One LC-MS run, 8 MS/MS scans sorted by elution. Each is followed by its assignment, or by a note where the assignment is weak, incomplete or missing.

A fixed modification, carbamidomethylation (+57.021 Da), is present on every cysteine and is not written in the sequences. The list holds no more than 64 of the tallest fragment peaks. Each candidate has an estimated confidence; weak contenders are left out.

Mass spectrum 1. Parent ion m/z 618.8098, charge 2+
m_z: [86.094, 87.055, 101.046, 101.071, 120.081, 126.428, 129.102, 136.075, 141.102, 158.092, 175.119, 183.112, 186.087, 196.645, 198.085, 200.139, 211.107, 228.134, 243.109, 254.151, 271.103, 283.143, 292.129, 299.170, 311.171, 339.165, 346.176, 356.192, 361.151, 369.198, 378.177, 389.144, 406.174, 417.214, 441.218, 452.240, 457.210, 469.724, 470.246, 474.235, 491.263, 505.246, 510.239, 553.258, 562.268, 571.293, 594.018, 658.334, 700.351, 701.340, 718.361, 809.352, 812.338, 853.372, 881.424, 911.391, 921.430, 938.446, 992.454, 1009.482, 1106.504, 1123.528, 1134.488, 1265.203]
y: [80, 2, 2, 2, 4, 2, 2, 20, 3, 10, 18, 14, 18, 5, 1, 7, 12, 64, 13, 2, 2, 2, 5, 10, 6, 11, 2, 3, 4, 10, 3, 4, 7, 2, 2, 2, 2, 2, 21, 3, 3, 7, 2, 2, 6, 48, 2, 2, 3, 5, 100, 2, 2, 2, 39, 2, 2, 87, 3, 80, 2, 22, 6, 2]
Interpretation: none found

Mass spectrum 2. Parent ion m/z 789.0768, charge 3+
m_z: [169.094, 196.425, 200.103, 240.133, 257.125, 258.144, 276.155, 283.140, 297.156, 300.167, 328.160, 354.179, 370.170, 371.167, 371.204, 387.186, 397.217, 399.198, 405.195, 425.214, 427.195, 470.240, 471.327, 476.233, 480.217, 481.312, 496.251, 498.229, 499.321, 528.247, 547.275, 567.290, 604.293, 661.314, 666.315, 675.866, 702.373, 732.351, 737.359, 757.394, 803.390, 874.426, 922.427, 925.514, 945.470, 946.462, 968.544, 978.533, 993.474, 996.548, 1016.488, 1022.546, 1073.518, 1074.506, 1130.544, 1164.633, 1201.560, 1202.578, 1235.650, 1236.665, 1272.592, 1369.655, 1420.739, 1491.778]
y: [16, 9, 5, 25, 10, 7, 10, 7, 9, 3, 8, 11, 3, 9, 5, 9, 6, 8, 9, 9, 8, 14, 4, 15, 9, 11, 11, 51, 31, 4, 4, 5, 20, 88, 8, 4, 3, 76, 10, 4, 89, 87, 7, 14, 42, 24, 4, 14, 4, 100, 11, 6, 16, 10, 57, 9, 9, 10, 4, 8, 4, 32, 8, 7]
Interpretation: no reliable match

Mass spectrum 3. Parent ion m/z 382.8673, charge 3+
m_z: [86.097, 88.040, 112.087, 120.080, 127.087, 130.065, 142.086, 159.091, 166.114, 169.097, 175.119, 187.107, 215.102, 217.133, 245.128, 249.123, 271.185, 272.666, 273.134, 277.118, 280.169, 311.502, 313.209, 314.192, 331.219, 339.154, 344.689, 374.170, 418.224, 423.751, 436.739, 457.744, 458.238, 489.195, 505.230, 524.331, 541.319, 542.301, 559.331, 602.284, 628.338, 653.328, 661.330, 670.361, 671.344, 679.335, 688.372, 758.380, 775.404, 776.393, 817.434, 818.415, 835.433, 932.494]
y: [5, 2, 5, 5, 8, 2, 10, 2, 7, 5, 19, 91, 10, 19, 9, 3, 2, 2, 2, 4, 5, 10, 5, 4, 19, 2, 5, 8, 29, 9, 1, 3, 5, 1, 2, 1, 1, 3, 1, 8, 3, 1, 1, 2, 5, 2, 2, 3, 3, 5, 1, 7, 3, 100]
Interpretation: no peptide assigned

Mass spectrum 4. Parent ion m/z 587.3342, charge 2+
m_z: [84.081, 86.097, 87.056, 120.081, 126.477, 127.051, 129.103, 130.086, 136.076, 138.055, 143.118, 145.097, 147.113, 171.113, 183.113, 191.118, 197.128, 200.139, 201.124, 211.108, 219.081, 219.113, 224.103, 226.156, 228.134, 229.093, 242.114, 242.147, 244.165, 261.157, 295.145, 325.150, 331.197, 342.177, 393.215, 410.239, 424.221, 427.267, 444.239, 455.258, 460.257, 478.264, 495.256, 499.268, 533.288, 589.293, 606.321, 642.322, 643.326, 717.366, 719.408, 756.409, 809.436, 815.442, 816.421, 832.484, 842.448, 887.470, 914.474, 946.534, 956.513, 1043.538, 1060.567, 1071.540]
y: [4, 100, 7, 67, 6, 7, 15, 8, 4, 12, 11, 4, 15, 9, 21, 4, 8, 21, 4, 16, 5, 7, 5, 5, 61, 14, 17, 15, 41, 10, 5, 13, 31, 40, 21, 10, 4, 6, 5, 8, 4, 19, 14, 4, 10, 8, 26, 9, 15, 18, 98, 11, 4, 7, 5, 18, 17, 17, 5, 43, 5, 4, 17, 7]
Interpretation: none found

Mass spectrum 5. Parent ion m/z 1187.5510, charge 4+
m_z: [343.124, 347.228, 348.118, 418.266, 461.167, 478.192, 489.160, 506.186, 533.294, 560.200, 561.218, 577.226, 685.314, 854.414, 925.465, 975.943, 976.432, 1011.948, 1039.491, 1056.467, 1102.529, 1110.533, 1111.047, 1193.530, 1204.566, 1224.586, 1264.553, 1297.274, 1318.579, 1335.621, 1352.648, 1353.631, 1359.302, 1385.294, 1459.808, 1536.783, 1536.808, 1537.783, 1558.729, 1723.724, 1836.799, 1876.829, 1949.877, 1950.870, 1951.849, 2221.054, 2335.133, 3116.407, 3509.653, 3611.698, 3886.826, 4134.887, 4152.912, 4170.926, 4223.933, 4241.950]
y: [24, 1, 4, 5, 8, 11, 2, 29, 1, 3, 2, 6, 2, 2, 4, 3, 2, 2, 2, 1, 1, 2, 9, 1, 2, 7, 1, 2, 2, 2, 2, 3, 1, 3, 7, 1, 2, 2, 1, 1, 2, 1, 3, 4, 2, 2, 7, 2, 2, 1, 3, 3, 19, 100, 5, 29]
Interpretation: none found

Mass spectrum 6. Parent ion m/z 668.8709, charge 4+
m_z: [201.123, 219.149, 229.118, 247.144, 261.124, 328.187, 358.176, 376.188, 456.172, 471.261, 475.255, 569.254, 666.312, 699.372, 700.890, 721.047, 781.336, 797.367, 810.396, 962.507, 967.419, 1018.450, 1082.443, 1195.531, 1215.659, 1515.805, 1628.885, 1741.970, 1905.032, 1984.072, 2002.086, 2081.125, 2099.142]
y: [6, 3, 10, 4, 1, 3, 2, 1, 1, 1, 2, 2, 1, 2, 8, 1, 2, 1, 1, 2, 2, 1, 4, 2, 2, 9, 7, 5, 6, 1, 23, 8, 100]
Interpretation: unidentified
Part of the spectrum fits: AGIPDENILDWDM(+15.99)AETAK, charge 3, m/z 668.98; its peaks: y6 at 666.312 | y7 at 781.336 | b8 at 810.396 | y8 at 967.419 | y9 at 1082.443 | y10 at 1195.531

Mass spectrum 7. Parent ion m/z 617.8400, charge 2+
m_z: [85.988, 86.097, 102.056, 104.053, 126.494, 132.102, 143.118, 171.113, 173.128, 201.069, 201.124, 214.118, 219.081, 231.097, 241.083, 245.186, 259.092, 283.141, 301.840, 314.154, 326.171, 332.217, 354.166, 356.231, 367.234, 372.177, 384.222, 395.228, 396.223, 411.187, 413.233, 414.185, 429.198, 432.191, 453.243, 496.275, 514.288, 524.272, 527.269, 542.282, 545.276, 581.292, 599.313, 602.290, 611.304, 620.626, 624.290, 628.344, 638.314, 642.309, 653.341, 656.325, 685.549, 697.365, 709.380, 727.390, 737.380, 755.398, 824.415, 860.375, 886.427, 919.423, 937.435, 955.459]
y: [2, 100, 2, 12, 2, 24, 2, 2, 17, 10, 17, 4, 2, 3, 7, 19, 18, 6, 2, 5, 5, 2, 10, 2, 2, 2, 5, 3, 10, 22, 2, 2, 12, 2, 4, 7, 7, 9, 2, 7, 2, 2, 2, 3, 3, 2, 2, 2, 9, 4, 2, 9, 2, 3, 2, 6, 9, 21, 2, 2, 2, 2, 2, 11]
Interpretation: unidentified

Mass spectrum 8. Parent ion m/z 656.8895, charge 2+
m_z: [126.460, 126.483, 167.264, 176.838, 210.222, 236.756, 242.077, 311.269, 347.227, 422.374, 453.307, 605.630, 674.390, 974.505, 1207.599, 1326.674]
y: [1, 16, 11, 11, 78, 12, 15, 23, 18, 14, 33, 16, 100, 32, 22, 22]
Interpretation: unassigned

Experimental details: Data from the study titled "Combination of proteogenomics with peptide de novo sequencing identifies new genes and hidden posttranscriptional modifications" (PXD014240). Sample organism: Sordaria macrospora. Sample details: strain: R19027 (wild type); genotype: wild type; genome: PRJNA391581; material: mycelium; time: 7 days; medium: BMM liquid medium; method: trypsin digestion, pH 8. Peptides were generated by digestion with trypsin.